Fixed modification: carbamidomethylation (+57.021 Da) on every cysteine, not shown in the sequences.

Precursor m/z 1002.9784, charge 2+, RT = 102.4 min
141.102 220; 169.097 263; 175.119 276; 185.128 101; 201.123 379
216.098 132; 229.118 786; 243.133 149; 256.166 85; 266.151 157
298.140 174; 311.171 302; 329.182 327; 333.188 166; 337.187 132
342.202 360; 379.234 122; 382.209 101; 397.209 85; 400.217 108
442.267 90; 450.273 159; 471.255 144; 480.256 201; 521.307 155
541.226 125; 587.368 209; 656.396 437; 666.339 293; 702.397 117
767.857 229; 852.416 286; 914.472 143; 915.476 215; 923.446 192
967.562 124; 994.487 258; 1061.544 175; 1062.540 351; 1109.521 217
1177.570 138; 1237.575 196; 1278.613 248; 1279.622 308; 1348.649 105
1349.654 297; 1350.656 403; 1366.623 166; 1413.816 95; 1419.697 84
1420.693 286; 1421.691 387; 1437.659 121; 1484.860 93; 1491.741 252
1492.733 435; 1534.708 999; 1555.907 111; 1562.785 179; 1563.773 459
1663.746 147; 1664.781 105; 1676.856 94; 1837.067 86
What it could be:
* DLIEPAEQDAAWWFSAR (prob. 0.50)
* DLLEPAEQDAAWWFSAR (prob. 0.50)
Precursor neutral mass: 2003.942 Da
Peak labels under the best match:
y1	175.119
a2	201.123
b2	229.118
int(EPA)	298.140
y3	333.188
b3	342.202
y4	480.256
int(PAEQD)	541.226
y5	666.339
y13++	767.857
y6	852.416
y7	923.446
y8	994.487
y9	1109.521
y10	1237.575
y11	1366.623
y12	1437.659
y13	1534.708
y14	1663.746
Looks chimeric with: LSQIAAAATDFPDDWLLR (2+), giving b3 329.182, b4 442.267, y4 587.368, y5 702.397, y7 914.472, y8 1061.544, y11 1348.649, y12 1419.697

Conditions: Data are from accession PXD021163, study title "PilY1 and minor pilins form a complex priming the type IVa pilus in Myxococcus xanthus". Sample from Myxococcus xanthus DK 1622. Experimental condition: strain: DK1622 derivative. Proteins were subjected to digestion with trypsin. Which instrument? Q Exactive.